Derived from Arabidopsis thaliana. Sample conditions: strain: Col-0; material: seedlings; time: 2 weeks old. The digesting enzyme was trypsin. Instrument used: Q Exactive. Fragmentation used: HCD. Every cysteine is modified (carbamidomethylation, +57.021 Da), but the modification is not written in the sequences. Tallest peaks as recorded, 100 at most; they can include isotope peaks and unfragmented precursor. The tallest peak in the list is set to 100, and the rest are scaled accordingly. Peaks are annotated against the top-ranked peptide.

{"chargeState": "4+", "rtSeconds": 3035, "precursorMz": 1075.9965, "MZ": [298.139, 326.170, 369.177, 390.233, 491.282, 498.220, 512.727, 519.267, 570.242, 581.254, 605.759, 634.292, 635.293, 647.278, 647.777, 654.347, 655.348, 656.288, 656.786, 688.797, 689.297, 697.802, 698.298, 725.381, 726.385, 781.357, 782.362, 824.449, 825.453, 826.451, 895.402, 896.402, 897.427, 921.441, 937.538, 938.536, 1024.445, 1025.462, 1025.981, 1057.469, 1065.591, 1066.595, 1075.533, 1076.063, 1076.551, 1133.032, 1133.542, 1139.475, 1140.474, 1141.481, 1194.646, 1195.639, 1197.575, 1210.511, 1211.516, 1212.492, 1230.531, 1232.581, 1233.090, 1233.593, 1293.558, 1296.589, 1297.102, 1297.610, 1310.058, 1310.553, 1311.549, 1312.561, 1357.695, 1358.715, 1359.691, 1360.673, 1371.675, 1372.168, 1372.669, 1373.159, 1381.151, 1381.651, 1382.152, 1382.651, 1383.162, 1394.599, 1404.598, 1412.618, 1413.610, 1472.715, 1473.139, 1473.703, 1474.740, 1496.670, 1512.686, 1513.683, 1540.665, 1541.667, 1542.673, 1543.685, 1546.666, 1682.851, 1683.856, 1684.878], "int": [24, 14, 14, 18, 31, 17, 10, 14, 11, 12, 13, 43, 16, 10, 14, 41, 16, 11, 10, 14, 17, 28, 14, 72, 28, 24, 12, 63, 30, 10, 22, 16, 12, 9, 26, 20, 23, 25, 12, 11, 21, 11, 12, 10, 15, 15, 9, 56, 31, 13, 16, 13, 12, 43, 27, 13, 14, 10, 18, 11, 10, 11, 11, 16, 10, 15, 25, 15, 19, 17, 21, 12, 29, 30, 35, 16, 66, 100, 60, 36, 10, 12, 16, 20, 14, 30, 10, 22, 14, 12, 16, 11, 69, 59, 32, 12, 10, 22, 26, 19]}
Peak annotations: nothing assigned
Top candidate: no peptide assigned
Precursor neutral mass: 4299.957 Da